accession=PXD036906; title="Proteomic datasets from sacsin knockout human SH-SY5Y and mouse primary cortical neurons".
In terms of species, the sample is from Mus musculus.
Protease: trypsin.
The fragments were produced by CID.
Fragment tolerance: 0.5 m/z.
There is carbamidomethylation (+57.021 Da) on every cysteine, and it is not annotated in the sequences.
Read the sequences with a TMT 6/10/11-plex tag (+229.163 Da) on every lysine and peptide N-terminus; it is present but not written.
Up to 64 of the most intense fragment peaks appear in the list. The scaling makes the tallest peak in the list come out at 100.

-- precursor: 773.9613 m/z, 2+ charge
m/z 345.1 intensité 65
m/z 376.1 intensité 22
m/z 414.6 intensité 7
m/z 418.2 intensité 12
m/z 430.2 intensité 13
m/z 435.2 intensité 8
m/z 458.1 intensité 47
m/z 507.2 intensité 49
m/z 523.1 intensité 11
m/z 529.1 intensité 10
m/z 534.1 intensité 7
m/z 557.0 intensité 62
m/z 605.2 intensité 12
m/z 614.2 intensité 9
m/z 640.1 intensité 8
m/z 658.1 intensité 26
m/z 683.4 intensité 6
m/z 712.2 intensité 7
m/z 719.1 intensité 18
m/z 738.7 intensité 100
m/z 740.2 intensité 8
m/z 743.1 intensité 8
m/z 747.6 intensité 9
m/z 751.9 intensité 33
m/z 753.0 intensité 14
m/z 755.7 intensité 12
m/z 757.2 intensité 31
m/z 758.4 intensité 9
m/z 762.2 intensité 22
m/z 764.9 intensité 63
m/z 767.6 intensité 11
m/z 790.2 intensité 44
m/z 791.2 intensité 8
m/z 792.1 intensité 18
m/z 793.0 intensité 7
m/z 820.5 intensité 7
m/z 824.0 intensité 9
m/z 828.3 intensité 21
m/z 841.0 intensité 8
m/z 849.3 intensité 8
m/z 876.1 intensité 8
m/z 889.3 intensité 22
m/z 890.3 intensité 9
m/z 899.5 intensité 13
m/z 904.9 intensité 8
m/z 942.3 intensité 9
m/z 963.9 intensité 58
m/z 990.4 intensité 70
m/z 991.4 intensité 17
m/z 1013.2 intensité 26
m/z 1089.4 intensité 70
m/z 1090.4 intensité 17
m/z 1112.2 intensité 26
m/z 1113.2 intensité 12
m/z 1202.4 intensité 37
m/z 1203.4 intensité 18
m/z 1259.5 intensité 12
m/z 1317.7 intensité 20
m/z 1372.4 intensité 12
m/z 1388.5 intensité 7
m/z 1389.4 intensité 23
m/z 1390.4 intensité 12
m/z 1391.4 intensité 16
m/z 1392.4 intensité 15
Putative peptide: DIVTVANAVFLR
Estimated probability: 99%
Modifications: only the fixed ones; Molecular formula: C68[13C]4H120N17[15N]O19; Error: -0.1 ppm; Share of listed intensity explained: 54%; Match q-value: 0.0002; Source protein: Glia-derived nexin (Serpine2, Q07235); Protein positions: 106-117; Taxon: Mus musculus; Observed mass: 1545.908 Da; Order taken from the database: L11-R12
Assignments:
m/z 345.1: b1
m/z 435.2: y3
m/z 458.1: b2
m/z 529.1: a3
m/z 534.1: y4
m/z 557.0: b3
m/z 605.2: y5
m/z 640.1: b4-H2O
m/z 658.1: b4
m/z 719.1: y6
m/z 740.2: b5-NH3
m/z 757.2: b5
m/z 758.4: b5 M+1
m/z 764.9: precursor-H2O 2+
m/z 790.2: y7
m/z 791.2: y7 M+1
m/z 828.3: b6
m/z 889.3: y8
m/z 890.3: y8 M+1
m/z 942.3: b7
m/z 990.4: y9
m/z 991.4: y9 M+1
m/z 1013.2: b8
m/z 1089.4: y10
m/z 1090.4: y10 M+1
m/z 1202.4: y11
m/z 1203.4: y11 M+1
m/z 1259.5: b10